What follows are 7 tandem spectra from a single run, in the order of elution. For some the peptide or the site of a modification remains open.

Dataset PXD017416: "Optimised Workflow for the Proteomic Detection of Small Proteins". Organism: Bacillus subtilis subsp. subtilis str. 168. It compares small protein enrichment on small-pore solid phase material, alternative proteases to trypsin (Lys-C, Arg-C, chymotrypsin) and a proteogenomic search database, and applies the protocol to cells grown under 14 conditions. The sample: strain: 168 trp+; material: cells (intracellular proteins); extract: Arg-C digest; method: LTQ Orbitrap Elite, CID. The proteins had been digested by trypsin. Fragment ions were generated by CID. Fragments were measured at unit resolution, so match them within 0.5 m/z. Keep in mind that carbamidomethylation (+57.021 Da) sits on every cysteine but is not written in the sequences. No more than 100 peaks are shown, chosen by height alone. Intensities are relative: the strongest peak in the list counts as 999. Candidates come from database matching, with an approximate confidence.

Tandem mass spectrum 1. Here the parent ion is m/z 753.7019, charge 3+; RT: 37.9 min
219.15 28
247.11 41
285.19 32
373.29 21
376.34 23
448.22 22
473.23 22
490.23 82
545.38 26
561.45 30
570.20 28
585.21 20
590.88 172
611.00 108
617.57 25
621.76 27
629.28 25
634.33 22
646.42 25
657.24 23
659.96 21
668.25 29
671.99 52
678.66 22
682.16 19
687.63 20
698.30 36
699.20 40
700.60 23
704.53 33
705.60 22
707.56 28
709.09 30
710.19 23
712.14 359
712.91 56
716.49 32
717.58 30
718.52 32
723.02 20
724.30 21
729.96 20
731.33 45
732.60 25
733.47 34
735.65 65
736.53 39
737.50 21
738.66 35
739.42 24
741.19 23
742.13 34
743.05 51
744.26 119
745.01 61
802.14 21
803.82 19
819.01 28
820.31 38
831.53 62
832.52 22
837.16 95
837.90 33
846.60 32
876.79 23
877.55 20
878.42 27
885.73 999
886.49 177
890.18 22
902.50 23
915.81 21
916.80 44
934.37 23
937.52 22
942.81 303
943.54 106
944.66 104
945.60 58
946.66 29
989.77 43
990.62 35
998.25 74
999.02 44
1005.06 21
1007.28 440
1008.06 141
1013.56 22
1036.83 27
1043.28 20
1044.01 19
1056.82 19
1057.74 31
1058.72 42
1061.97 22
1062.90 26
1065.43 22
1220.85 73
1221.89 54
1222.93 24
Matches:
* FVENPYSPGSLMYKTGDVVR, probability 0.99
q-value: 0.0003
From protein: Surfactin synthase subunit 2 (srfAB, Q04747)
Annotated peaks: [(219.15, "a2"), (247.11, "b2"), (373.29, "y3"), (490.23, "b4"), (545.38, "y5"), (590.88, "y16³⁺"), (646.42, "y6"), (712.14, "y13²⁺"), (837.16, "y15²⁺"), (885.73, "y16²⁺"), (934.37, "b8"), (937.52, "y8"), (942.81, "y17²⁺"), (1007.28, "y18²⁺")]

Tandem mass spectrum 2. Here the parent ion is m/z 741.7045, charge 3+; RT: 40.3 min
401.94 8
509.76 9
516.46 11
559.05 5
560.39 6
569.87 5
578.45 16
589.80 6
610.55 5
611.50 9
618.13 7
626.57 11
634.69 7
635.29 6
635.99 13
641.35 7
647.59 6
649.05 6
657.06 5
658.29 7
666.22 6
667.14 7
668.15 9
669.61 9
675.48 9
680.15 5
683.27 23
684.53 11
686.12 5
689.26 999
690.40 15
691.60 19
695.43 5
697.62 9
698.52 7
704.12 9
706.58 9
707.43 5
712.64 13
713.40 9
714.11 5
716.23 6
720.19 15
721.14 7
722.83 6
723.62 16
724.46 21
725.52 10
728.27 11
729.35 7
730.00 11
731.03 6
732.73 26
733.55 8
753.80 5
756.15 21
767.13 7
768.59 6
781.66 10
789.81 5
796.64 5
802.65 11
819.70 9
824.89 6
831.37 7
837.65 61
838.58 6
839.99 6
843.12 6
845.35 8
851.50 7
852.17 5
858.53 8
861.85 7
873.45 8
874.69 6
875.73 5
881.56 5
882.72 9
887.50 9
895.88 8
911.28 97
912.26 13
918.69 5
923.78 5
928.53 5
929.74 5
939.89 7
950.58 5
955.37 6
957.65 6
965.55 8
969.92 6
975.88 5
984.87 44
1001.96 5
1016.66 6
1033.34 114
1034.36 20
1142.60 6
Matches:
* SAPFFYEILHSEASKGNAVR, probability 0.90
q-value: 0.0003
From protein: Putative phosphatase YxeH (yxeH, P54947)
Annotated peaks: [(689.26, "y18³⁺"), (756.15, "y14²⁺"), (837.65, "y15²⁺"), (911.28, "y16²⁺"), (984.87, "y17²⁺"), (1033.34, "y18²⁺")]

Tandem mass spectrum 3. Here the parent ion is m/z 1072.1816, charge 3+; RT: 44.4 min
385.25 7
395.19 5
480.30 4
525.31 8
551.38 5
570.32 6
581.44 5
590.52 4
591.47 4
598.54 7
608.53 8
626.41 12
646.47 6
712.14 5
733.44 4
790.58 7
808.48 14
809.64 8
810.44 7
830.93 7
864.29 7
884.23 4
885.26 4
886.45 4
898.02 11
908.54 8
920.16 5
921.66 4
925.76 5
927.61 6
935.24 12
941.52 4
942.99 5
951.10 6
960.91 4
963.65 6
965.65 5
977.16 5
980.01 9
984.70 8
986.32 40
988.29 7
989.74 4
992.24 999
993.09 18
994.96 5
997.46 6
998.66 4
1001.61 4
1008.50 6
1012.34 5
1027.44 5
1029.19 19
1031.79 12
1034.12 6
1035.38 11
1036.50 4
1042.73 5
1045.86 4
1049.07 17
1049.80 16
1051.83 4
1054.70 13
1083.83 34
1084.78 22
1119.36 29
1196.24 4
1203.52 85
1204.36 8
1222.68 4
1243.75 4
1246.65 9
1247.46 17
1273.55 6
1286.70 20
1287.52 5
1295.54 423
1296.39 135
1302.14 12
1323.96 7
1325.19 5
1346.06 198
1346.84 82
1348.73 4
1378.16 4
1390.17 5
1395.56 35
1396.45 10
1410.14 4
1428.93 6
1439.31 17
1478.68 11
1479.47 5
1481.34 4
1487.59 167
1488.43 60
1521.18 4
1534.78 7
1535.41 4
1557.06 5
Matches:
* IQPSVTPSPAAPPSTDQLMMEKMMGSAGLNK, probability 0.90
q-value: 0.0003
From protein: Uncharacterized protein YwdI (ywdI, P39617)
Annotated peaks: [(986.32, "y18²⁺"), (992.24, "y29³⁺"), (1083.83, "y20²⁺"), (1119.36, "y21²⁺"), (1203.52, "y23²⁺"), (1295.54, "y25²⁺"), (1346.06, "y26²⁺"), (1395.56, "y27²⁺"), (1487.59, "y29²⁺")]

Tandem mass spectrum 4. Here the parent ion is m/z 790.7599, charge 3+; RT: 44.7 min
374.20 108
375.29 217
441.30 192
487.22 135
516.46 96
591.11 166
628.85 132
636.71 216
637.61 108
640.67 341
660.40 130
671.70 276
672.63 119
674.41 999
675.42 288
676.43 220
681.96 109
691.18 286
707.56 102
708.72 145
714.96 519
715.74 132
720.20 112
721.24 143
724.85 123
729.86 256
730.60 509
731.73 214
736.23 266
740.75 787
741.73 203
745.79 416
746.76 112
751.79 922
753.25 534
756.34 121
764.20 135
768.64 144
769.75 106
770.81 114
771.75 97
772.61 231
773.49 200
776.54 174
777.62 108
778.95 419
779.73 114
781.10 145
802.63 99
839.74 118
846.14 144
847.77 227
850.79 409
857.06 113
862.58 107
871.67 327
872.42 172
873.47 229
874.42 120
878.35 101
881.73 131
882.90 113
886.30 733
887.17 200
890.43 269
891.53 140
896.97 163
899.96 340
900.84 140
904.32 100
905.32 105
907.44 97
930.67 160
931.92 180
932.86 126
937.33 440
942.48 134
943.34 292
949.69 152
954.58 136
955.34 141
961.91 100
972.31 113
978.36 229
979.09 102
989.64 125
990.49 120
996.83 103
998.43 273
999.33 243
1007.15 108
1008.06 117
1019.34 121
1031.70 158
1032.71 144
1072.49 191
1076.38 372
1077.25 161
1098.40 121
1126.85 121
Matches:
* IDEELALKWLQTGAKPSDTVR, probability 0.99
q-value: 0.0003
From protein: Small ribosomal subunit protein bS16 (rpsP, P21474)
Annotated peaks: [(375.29, "y3"), (487.22, "b4"), (516.46, "y10²⁺"), (674.41, "y6"), (675.42, "y6+i"), (714.96, "y19³⁺"), (729.86, "y13²⁺"), (753.25, "y20³⁺"), (802.63, "y7"), (850.79, "y15²⁺"), (873.47, "y8"), (874.42, "y8+i"), (886.30, "y16²⁺"), (930.67, "y9"), (1007.15, "y18²⁺")]

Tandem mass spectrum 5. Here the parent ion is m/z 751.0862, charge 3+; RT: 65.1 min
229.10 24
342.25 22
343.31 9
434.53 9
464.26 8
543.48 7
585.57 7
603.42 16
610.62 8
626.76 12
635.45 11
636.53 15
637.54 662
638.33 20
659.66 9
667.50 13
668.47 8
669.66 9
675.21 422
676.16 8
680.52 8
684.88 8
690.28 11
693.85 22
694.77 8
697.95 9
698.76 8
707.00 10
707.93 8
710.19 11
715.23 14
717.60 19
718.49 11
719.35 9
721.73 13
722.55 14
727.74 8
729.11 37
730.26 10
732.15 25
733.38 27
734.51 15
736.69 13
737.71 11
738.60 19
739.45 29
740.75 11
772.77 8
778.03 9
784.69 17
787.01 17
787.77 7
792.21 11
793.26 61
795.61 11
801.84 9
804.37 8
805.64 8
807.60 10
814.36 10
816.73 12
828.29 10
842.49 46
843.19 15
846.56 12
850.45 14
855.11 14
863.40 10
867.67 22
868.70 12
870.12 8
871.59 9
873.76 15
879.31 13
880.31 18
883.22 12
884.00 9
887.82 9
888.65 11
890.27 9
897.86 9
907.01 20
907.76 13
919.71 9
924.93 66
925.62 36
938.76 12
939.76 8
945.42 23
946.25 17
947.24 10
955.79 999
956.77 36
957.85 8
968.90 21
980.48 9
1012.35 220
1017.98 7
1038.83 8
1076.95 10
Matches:
* VELPEVQNAIQIALKEISTR, probability 0.99
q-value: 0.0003
From protein: Nucleotide-binding protein BSU11020 (yitK, O06746)
Annotated peaks: [(229.10, "b2"), (342.25, "b3"), (637.54, "y17³⁺"), (675.21, "y18³⁺"), (729.11, "y13²⁺"), (733.38, "y6"), (734.51, "y6+i"), (793.26, "y14²⁺"), (842.49, "y15²⁺"), (945.42, "b17²⁺"), (955.79, "y17²⁺"), (1012.35, "y18²⁺")]

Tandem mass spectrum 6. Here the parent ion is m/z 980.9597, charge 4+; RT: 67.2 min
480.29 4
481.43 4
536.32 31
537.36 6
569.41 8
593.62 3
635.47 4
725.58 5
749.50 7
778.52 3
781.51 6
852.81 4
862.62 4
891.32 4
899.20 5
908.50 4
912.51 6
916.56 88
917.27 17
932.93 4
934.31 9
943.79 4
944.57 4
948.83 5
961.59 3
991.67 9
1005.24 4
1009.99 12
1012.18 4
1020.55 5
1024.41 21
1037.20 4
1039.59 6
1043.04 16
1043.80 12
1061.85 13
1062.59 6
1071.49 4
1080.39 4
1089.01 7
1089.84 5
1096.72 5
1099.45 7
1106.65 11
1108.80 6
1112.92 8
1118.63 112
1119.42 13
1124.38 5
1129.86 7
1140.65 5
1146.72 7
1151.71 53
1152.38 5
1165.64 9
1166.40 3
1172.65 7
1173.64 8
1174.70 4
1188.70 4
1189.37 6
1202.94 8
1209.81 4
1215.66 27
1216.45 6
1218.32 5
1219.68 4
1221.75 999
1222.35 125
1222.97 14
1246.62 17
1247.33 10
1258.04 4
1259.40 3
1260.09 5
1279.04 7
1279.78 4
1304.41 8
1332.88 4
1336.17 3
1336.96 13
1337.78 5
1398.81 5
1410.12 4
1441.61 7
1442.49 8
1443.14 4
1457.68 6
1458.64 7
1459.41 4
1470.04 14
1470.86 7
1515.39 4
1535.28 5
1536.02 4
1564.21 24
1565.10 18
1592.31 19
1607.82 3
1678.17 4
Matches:
* MQPLVGIIMGSTSDWETMKHACDILDELNVPYEK, probability 0.60
Annotated peaks: [(536.32, "y4"), (537.36, "y4+i"), (1118.63, "y29³⁺"), (1151.71, "y30³⁺"), (1221.75, "y32³⁺")]

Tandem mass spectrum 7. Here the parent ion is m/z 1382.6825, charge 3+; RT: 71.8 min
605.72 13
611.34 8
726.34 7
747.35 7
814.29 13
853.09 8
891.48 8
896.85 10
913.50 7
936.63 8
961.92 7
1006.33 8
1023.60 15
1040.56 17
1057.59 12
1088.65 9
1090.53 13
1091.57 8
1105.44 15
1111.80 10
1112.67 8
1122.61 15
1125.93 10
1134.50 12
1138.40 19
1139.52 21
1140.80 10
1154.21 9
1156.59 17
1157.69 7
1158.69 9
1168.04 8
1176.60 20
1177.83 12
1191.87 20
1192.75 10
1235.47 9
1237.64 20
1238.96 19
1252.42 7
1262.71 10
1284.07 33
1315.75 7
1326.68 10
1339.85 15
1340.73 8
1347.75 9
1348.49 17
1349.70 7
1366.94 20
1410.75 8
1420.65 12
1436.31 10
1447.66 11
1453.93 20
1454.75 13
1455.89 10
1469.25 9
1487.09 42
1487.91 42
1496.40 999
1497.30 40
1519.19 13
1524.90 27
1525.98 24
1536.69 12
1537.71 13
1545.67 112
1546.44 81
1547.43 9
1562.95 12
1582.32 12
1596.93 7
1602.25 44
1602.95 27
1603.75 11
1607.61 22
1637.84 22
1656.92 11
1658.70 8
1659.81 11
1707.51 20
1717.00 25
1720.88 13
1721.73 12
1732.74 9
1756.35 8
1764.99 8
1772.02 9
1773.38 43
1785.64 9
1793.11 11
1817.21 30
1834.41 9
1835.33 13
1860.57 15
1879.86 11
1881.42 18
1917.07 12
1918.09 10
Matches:
* ANQNSSNDLLVPGAAQAIDQMKLEIASEFGVNLGADTTSR, probability 0.90
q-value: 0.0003
From protein: Small, acid-soluble spore protein B (sspB, P04832)
Annotated peaks: [(1191.87, "y22²⁺"), (1284.07, "y24²⁺"), (1453.93, "y14"), (1454.75, "y14+i"), (1487.09, "y29-H2O²⁺"), (1524.90, "y15"), (1525.98, "y15+i"), (1545.67, "y30²⁺"), (1602.25, "y31²⁺"), (1637.84, "y16"), (1773.38, "y34²⁺")]